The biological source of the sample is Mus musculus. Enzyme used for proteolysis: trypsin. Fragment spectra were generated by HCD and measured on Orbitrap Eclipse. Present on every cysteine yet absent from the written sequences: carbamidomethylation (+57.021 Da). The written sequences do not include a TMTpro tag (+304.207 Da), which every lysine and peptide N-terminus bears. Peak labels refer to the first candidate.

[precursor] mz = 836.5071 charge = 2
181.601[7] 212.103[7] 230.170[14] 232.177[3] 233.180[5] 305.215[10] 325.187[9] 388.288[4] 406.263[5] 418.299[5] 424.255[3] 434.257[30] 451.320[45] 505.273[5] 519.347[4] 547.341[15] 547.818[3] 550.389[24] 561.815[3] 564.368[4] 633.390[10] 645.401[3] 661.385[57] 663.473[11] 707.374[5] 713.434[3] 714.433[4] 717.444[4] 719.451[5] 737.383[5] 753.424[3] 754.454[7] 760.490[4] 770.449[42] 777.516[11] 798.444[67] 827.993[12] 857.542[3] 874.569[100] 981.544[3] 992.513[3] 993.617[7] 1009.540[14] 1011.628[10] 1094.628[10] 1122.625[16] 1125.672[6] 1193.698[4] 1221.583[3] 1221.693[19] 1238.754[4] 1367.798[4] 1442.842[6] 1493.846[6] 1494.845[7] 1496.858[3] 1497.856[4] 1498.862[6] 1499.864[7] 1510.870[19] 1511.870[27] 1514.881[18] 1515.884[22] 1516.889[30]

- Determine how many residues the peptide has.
  The peptide has 9 residues.

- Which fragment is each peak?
  y1 +K: 451.320
y2 +V: 550.389
y3 +I: 663.473
y4 +N: 777.516
y5 +P: 874.569
y6 +H: 1011.628
y7 +N: 1125.672
y8 +L: 1238.754
b1 +E: 434.257
b2 +L: 547.341
b3 +N: 661.385
b4 +H: 798.444
b6 +PN: 1009.540
b6++: 505.273
b7 +I: 1122.625
b7++: 561.815
b8 +V: 1221.693
y4-NH3: 760.490
y5-NH3: 857.542
b6-NH3: 992.513
a1: 406.263
a2: 519.347
a3: 633.390
a4: 770.449
a6: 981.544
a7: 1094.628
a8: 1193.698
parent-NH3++: 827.993
int PN: 212.103
int PNI: 325.187
int PNIV: 424.255
intact tag: 305.215

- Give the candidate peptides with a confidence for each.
  1) ELNHPNIVK | confident, 99%

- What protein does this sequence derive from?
  Cyclin-dependent kinase 2 (Cdk2, P97377), residues 57 to 65.

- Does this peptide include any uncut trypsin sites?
  Zero.

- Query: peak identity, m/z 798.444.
  m/z 798.444 = b4; the first 4 residues (ELNH), charge 1+.

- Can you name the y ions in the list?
  y1, y2, y3, y4, y5, y6, y7 and y8.